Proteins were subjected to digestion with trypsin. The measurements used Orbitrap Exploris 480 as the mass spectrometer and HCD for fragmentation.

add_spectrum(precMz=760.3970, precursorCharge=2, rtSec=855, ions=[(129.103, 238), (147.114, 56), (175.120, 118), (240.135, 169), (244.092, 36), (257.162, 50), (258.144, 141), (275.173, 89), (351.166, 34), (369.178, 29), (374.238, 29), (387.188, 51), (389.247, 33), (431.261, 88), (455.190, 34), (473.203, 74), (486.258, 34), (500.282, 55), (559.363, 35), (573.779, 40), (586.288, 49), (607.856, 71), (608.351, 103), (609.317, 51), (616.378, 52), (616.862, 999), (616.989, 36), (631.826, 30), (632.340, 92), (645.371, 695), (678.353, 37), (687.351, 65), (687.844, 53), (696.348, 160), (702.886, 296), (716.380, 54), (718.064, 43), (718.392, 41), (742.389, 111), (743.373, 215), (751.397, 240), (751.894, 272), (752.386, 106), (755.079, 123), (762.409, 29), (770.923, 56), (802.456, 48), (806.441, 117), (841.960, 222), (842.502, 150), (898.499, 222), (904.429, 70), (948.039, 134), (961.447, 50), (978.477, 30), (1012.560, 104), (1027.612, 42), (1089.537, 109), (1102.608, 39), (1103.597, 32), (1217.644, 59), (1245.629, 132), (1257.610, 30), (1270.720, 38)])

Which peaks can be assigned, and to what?
129.103,y1-H2O
147.114,y1
257.162,y2-H2O
258.144,y2-NH3
275.173,y2
374.238,y3
431.261,y4
559.363,y5
573.779,b11++
607.856,y11-H2O++
608.351,y11-NH3++
616.378,y6
616.862,y11++
687.351,b13++
702.886,y13++
751.397,prec-H2O++
751.894,prec-NH3++
904.429,b8
961.447,b9
1089.537,b10
1245.629,b12

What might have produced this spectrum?
DGDPSRYLGKGVQK [very likely, 95%]

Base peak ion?
m/z 616.862 represents y11++, namely the last 11 residues (PSRYLGKGVQK), charge 2+.

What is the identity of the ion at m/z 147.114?
Identity of m/z 147.114: y1 - the last residue (K), charge 1+.